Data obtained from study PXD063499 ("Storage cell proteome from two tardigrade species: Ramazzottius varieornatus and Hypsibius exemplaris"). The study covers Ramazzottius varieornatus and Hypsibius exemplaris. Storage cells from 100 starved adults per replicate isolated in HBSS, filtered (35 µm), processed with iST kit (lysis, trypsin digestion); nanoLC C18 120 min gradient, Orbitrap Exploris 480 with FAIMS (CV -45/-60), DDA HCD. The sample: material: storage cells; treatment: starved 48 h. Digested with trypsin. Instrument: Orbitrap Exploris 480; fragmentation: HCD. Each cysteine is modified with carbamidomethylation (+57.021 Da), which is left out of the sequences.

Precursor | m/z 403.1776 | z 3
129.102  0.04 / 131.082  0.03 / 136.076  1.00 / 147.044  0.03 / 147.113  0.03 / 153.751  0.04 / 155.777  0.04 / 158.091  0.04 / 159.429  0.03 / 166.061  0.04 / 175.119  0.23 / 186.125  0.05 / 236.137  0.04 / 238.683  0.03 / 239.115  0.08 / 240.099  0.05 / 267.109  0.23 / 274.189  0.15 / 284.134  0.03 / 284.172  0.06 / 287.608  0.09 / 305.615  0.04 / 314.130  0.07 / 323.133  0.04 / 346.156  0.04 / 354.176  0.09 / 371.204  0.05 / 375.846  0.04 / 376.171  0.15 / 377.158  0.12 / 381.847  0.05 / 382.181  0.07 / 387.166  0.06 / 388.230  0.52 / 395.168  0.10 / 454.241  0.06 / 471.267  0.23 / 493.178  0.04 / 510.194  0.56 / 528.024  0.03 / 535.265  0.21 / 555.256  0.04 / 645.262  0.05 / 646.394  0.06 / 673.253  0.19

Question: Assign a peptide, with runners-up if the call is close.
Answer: {"HEQDYM(ox)NVR": 0.99}

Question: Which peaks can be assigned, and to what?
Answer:
136.076: Y immonium
158.091: y1-NH3+
175.119: y1+
239.115: a2+
267.109: b2+
274.189: y2+
371.204: y3-NH3+
377.158: b3-H2O+
388.230: y3+
395.168: b3+
471.267: y4-CH4SO+
510.194: b4+
535.265: y4+
645.262: a5+
673.253: b5+

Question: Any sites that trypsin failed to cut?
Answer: No missed cleavages.

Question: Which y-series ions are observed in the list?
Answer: y1, y2, y3 and y4.

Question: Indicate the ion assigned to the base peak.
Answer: The peak at m/z 136.076 is assigned to Y immonium, which represents the immonium ion of tyrosine.